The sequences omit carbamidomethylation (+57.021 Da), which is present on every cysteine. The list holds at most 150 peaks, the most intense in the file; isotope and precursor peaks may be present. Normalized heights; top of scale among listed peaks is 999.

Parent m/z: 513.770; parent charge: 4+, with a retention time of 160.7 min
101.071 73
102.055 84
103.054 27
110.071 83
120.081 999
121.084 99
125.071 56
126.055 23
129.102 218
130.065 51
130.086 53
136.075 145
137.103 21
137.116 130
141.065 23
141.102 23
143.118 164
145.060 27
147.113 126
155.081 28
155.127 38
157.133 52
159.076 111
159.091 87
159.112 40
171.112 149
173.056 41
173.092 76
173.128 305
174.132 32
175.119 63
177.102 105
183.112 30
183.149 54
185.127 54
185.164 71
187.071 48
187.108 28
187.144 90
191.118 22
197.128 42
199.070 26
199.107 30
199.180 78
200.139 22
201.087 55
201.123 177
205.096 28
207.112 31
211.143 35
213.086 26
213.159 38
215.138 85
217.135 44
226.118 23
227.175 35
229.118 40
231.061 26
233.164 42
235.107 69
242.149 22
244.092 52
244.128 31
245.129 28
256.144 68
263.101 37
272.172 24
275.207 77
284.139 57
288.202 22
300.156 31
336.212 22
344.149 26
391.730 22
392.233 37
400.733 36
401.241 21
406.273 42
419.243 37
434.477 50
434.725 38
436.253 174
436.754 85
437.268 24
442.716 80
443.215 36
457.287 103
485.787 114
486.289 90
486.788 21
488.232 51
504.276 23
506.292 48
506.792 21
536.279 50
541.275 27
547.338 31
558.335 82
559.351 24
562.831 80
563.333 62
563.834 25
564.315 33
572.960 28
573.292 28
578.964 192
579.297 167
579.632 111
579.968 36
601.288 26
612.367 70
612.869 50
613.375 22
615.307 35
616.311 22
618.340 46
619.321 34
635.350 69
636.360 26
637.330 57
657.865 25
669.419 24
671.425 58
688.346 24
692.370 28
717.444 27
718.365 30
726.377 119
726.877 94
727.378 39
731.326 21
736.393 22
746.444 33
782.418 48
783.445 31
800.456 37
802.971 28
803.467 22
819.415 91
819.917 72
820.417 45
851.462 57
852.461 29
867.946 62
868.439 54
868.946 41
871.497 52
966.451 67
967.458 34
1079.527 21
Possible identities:
- IGFPWSEIRN[+0.9840]ISFNDKK [0.85]
- IGFPWSEIRNISFN[+0.9840]DKK [0.10]
These differ only in where the modification sits.
Formula: C95H142N24O27
Calculated mass: 2051.0476 Da
Backbone bonds with an ion: 10 of 16
Precursor neutral mass: 2051.051 Da
What each peak is, taking the likeliest candidate: imm. E (102.055), imm. F (120.081), imm. F isotope (121.084), y(1)-H2O (129.102), y(1)-NH3 (130.086), a(2) (143.118), y(1) (147.113), imm. W (159.091), b(2) (171.112), y(3)-NH3++ (187.108), y(4)-NH3++ (244.128), y(2) (275.207), y(14)++++ (434.477), y(14)++++ isotope (434.725), int GFPW (488.232), y(4) (504.276), y(14)+++ (578.964), y(14)+++ isotope (579.297), y(14)+++ 2nd isotope (579.632), y(14)+++ 3rd isotope (579.968), y(10)++ (618.340), b(6) (688.346), y(12)++ (726.377), y(12)++ isotope (726.877), y(12)++ 2nd isotope (727.378), y(13)++ (819.415), y(13)++ isotope (819.917), y(13)++ 2nd isotope (820.417), y(7) (851.462), y(7) isotope (852.461), y(14)++ (867.946)

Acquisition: The biological material was derived from Homo sapiens. The sample: material: prostate tissue (FFPE radical prostatectomy); extract: whole cell protein extract, SAX fractionated; method: Super-SILAC spike-in reference, Q Exactive. For digestion, trypsin was used. Ions fragmented via HCD.